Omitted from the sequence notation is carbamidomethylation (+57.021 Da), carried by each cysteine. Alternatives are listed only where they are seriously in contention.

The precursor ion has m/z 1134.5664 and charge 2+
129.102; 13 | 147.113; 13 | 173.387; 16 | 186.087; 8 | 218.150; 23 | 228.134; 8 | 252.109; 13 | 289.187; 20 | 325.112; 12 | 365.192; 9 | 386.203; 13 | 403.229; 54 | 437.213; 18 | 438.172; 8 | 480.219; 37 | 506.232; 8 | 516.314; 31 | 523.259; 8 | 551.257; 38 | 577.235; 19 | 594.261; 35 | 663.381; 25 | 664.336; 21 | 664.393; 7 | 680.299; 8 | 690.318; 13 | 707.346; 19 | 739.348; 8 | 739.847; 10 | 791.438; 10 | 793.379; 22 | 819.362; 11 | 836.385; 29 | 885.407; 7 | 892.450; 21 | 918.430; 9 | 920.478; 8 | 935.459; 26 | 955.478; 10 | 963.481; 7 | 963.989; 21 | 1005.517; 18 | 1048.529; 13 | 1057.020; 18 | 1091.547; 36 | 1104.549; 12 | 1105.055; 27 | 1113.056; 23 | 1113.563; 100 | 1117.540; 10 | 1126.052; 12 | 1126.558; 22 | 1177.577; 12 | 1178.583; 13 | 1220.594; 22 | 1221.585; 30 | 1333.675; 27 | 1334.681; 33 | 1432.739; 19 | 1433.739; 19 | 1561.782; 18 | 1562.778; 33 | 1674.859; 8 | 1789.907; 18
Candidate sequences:
1. [Carbamyl]-LGEHNIEVLEGNEQFINAAK | 0.85
Modified residues: carbamylation on the N-terminus | Calculated monoisotopic mass: 2267.1182 Da | Matched intensity: 62% | Observed mass: 2267.118 Da | Residues the ladder does not order: L1-E3, G11-N12
Annotation: a1 at 129.102, y1 at 147.113, int(NA) at 186.087, y2 at 218.150, int(NI) at 228.134, int(HN) at 252.109, y3 at 289.187, int(HNI) at 365.192, y4-NH3 at 386.203, y4 at 403.229, int(GEHN) at 438.172, b4 at 480.219, y5 at 516.314, b5-NH3 at 577.235, b5 at 594.261, y6 at 663.381, b6-NH3 at 690.318, b6 at 707.346, b13^2 at 739.348, b13^2 M+1 at 739.847, y7 at 791.438, b7-NH3 at 819.362, b7 at 836.385, b8-NH3 at 918.430, y8 at 920.478, b8 at 935.459, y17^2 at 963.481, b9 at 1048.529, y10 at 1091.547, p-NH3^2 at 1126.052, p-NH3^2 M+1 at 1126.558, b10 at 1177.577, b10 M+1 at 1178.583, y11 at 1220.594, y12 at 1333.675, y12 M+1 at 1334.681, y13 at 1432.739, y13 M+1 at 1433.739, y14 at 1561.782, y14 M+1 at 1562.778, y15 at 1674.859

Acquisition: Label-free metaproteomics of stool microbes from healthy volunteers and ulcerative colitis patients, run in parallel with 16S rRNA sequencing, to find proteins differing between the groups. A subset of samples was also enriched with a biotinylated fluorophosphonate probe to profile active serine hydrolases. Recorded for this sample: organism: human gut microbiota; material: fecal microbes (stool). Peptides were generated by digestion with trypsin. Setup: Orbitrap Fusion, HCD.